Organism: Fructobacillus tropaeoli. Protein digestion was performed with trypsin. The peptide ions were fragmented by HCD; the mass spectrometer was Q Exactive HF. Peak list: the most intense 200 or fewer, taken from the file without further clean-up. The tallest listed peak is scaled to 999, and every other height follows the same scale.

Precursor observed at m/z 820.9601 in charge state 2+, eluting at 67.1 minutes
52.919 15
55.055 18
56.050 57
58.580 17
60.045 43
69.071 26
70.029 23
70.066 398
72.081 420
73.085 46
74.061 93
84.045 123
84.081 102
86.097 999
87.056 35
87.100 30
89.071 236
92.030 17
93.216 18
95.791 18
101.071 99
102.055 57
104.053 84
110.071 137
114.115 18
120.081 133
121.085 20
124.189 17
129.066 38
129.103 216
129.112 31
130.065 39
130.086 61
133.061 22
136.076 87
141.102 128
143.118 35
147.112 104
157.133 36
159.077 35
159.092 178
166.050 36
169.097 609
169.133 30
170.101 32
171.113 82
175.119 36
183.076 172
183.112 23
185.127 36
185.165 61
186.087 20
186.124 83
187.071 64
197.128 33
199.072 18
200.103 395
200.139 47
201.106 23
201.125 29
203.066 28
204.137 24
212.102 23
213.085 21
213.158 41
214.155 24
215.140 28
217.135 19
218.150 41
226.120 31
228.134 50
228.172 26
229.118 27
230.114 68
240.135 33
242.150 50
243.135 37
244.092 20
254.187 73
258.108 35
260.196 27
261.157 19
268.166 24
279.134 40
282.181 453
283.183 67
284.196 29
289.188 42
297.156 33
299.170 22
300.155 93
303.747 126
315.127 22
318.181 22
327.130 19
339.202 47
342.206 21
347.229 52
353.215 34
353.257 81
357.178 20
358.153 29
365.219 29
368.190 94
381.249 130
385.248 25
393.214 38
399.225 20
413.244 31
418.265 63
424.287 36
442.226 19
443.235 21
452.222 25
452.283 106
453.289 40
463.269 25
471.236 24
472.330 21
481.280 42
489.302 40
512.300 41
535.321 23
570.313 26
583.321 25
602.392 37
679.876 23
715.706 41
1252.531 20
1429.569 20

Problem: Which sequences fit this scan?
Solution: AQPAIVAMDAALAASLK
Conf.: 90%
Runners-up: nothing close

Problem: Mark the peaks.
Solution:
60.045	S immonium
70.066	P immonium
72.081	V immonium
73.085	V immonium+i
84.045	Q-17 immonium
84.081	K-17 immonium
86.097	L/I immonium
87.100	L/I immonium+i
101.071	Q immonium
104.053	M immonium
129.103	y1-18
130.086	y1-17
147.112	y1
183.076	b2-17
200.103	b2
201.106	b2+i
212.102	AAS-18 internal
230.114	AAS internal
258.108	DAA internal
260.196	y2
282.181	PAI internal
283.183	PAI internal+i
284.196	AIV internal
297.156	b3
347.229	y3
368.190	b4
381.249	PAIV internal
418.265	y4
452.283	PAIVA internal
453.289	PAIVA internal+i
463.269	b5-18
481.280	b5
489.302	y5
602.392	y6